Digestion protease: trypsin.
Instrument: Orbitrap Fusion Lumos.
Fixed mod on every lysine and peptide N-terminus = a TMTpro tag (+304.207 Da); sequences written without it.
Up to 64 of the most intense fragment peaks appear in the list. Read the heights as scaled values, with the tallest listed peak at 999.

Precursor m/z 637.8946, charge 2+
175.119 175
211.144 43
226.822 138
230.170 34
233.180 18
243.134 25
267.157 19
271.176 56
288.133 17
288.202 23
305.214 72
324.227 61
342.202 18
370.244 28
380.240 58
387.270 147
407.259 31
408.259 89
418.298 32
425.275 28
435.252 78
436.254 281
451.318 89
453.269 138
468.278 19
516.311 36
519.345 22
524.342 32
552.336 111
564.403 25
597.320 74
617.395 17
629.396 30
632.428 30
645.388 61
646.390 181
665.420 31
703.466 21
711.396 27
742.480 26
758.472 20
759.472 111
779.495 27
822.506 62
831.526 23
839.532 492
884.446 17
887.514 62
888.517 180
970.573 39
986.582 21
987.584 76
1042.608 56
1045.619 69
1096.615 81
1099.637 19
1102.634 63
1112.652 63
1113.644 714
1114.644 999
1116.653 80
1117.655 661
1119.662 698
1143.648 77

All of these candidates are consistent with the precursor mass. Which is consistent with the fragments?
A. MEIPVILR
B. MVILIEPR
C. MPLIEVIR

C

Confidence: near certain, 99%
Fragment matches: y1 = 175.119 | y2-NH3 = 271.176 | y2 = 288.202 | intact tag = 305.214 | internal PLI = 324.227 | internal IEV = 342.202 | y3-NH3 = 370.244 | y3 = 387.270 | a1 = 408.259 | b1 = 436.254 | internal PLIE = 453.269 | y4 = 516.311 | internal PLIEV = 552.336 | y5 = 629.396 | b3 = 646.390 | internal PLIEVI = 665.420 | y6 = 742.480 | b4 = 759.472 | y7-NH3 = 822.506 | y7 = 839.532 | b5 = 888.517 | b6 = 987.584